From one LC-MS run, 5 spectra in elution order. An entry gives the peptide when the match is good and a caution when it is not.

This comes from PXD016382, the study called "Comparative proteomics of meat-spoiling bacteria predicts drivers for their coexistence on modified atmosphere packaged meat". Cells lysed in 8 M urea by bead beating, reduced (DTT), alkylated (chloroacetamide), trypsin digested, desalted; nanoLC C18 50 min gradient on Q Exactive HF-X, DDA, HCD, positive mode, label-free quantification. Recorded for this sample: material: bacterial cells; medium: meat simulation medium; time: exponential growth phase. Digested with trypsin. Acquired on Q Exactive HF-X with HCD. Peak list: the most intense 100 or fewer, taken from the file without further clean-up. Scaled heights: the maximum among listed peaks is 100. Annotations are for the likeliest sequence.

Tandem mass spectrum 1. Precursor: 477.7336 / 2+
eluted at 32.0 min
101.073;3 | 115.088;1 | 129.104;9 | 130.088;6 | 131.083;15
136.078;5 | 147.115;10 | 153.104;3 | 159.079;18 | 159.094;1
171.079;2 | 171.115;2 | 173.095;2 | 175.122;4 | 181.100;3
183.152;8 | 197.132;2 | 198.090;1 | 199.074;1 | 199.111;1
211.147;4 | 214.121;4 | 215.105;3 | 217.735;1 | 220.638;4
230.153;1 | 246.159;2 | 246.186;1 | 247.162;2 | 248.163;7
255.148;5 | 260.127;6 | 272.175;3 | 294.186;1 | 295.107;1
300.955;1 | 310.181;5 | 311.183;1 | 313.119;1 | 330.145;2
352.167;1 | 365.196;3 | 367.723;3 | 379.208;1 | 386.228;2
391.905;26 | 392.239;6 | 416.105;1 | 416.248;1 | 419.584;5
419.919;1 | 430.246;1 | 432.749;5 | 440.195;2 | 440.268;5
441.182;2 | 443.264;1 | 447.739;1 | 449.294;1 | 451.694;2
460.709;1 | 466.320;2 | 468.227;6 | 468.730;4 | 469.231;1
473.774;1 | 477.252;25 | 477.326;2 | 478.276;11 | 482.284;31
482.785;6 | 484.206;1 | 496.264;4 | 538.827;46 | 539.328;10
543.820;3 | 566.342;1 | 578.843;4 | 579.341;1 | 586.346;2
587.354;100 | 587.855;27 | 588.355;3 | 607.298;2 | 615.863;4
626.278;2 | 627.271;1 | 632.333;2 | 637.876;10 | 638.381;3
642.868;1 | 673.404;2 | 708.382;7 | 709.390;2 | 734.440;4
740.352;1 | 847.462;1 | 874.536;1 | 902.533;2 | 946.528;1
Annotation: a1 at 101.07 | y1-H2O at 129.10 | y1-NH3 at 130.09 | imm(Y) at 136.08 | y1 at 147.12 | imm(W) at 159.09 | b2-H2O at 198.09 | b2-NH3 at 199.07 | y2 at 310.18 | y2 M+1 at 311.18 | b3-NH3 at 313.12 | b3 at 330.15 | b4-H2O at 440.20 | b4-NH3 at 441.18 | prec-H2O^2 at 468.23 | prec-H2O^2 M+1 at 468.73 | prec-H2O^2 M+2 at 469.23 | y3 at 496.26 | y4-NH3 at 607.30 | b5-H2O at 626.28 | b5-NH3 at 627.27
Best hit: QSNQWYK at M+1
Chance of being right: 0.70
Runners-up: something unlisted - 0.30

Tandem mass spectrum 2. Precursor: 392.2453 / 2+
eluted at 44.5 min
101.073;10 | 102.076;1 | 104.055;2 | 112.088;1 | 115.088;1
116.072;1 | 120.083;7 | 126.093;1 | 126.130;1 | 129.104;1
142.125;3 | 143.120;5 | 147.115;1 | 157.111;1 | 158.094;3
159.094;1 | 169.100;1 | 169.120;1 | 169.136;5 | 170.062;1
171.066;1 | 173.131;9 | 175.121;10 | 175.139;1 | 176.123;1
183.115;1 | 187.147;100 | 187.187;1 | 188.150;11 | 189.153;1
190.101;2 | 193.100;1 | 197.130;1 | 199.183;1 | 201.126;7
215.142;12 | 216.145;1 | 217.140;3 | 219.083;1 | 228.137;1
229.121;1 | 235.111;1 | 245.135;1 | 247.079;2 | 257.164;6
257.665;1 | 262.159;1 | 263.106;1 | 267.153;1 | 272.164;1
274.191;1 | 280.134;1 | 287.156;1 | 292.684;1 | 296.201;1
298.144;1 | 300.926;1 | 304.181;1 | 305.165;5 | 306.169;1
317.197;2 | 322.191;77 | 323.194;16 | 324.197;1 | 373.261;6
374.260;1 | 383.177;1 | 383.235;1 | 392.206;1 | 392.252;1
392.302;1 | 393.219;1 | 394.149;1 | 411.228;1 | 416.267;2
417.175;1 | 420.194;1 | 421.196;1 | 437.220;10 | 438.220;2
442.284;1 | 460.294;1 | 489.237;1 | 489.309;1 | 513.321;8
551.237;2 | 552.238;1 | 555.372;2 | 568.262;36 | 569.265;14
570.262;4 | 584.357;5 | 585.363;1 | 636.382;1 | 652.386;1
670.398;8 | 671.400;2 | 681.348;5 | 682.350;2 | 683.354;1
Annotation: imm(R-NH3) at 112.09 | y1-H2O at 157.11 | y1-NH3 at 158.09 | a2 at 173.13 | y1 at 175.12 | y1 M+1 at 176.12 | b2-H2O at 183.12 | b2 at 201.13 | y2-NH3 at 257.16 | y2 at 274.19 | b3-H2O at 280.13 | b3 at 298.14 | y3 at 373.26 | prec-H2O^2 at 383.24 | b4 at 411.23 | y6-H2O at 652.39 | y6 at 670.40 | y6 M+1 at 671.40
Best hit: LSN[-17.0265]LVVR
Chance of being right: 0.40
Runners-up: something unlisted - 0.60

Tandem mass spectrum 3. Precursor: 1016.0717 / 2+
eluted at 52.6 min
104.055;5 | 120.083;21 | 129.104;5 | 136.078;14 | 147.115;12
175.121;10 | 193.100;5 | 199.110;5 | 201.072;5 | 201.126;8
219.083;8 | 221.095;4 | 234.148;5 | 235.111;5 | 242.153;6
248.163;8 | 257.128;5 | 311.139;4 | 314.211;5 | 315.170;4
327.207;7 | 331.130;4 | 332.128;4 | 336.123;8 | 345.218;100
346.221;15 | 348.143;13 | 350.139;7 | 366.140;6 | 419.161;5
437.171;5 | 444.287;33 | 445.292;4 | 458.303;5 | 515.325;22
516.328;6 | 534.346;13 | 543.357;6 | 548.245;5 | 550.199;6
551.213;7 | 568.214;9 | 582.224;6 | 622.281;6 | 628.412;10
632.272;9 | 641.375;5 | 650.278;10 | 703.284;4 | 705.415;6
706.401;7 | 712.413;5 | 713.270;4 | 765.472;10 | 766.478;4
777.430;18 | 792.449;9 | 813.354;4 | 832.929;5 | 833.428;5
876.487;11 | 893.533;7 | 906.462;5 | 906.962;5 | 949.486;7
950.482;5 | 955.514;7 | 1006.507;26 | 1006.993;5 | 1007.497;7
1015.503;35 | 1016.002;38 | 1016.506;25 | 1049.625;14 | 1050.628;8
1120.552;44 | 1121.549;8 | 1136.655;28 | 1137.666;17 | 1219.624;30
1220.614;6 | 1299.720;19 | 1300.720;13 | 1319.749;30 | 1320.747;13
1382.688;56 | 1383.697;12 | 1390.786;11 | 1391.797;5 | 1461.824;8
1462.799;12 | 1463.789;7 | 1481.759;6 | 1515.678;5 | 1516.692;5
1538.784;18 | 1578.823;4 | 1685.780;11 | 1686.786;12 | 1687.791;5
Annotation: y1-H2O at 129.10 | y1 at 147.12 | b2 at 201.13 | y2 at 234.15 | b3 at 314.21 | y4 at 444.29 | y4 M+1 at 445.29 | y5 at 543.36 | b6 at 641.38 | b7 at 712.41 | y13 at 1319.75 | y13 M+1 at 1320.75 | y14 at 1390.79 | y14 M+1 at 1391.80 | y15 at 1461.82
Best hit: SLIQQAAPN[-17.0265]GVQANIVPISK
Chance of being right: 0.15
Runners-up: SLIQQAAPNGVQAN[-17.0265]IVPISK - 0.15; SLIQQAAPNGVQ[-17.0265]ANIVPISK - 0.05; something unlisted - 0.65
Same sequence; the site is what is uncertain.

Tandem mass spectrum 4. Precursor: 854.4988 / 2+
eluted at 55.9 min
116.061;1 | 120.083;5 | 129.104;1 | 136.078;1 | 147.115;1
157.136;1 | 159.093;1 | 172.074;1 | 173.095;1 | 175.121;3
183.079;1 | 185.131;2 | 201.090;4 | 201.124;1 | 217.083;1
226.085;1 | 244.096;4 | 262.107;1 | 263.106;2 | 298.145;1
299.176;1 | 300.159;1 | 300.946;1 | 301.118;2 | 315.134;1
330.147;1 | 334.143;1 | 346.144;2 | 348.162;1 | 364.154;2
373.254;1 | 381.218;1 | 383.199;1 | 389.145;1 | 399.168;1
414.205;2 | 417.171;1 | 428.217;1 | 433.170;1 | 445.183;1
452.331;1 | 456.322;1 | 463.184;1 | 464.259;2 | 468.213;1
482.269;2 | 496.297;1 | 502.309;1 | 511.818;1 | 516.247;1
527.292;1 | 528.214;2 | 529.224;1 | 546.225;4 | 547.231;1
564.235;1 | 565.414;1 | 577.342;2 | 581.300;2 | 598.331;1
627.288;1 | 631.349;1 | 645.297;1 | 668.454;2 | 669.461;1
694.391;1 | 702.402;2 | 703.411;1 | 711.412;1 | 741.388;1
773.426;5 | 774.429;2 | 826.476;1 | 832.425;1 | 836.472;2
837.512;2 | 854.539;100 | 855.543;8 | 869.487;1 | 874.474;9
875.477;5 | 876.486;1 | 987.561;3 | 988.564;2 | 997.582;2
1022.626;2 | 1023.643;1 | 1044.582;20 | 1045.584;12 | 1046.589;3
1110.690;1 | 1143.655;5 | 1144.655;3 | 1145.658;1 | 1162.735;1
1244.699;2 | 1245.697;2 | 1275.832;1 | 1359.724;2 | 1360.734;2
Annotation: a2 at 157.14 | b2 at 185.13 | y2-H2O at 244.10 | y2 at 262.11 | b3 at 299.18 | b4 at 428.22 | y4 at 433.17 | b5-NH3 at 468.21 | b6-NH3 at 581.30 | b6 at 598.33 | b7-NH3 at 694.39 | b7 at 711.41 | y8 at 869.49 | y9 at 997.58 | b11 at 1162.74 | b12 at 1275.83
Best hit: LANEGLIKPILLGNEN
Chance of being right: 0.90
Runners-up: n/a
Cleavages seen: 9 of 15

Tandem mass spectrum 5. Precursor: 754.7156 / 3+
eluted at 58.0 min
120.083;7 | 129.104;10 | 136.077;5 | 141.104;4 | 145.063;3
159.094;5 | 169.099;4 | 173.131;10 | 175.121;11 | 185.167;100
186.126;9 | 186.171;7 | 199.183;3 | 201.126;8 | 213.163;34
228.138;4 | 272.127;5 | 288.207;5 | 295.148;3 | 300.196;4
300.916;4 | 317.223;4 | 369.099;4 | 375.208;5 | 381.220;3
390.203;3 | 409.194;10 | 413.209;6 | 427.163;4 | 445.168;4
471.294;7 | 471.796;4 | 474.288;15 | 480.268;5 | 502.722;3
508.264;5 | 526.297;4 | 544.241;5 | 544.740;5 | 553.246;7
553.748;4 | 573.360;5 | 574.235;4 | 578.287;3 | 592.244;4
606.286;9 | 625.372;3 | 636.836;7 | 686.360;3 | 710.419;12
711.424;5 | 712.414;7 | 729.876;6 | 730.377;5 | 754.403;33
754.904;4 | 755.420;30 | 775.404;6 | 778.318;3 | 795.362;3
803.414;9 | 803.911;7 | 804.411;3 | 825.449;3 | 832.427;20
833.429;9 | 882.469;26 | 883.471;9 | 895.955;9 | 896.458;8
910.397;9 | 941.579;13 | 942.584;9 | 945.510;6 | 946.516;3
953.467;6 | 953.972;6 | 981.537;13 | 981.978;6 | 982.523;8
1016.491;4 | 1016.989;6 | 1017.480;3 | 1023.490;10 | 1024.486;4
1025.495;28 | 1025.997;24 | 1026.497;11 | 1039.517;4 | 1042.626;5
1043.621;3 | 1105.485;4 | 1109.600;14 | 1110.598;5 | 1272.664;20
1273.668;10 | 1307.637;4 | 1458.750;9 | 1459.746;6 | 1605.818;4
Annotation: imm(F) at 120.08 | imm(Y) at 136.08 | int(SG) at 145.06 | imm(W) at 159.09 | int(IS-CO) at 173.13 | y1 at 175.12 | a2 at 185.17 | a2 M+1 at 186.17 | int(IS) at 201.13 | b2 at 213.16 | int(QV) at 228.14 | int(VGD) at 272.13 | y2 at 288.21 | b3 at 300.20 | y3 at 474.29 | y4 at 573.36 | y10^2 at 636.84 | y5 at 710.42 | y5 M+1 at 711.42 | y11^2 at 729.88 | y11^2 M+1 at 730.38 | y12^2 at 803.41 | y12^2 M+1 at 803.91 | y12^2 M+2 at 804.41 | y6 at 825.45 | y7 at 882.47 | y7 M+1 at 883.47 | y14^2 at 895.96 | y14^2 M+1 at 896.46 | y15^2 at 953.47 | y15^2 M+1 at 953.97 | y8 at 981.54 | y16^2 at 981.98 | y17-H2O^2 at 1016.49 | y17-NH3^2 at 1016.99 | y17^2 at 1025.50 | y17^2 M+1 at 1026.00 | y17^2 M+2 at 1026.50 | y9 at 1109.60 | y9 M+1 at 1110.60 | y10 at 1272.66 | y10 M+1 at 1273.67 | y11 at 1458.75 | y11 M+1 at 1459.75 | y12 at 1605.82
Best hit: VISGN[+0.9840]GQFWYQVGDHVWIR
Chance of being right: 0.99
Runners-up: n/a
Cleavages seen: 16 of 18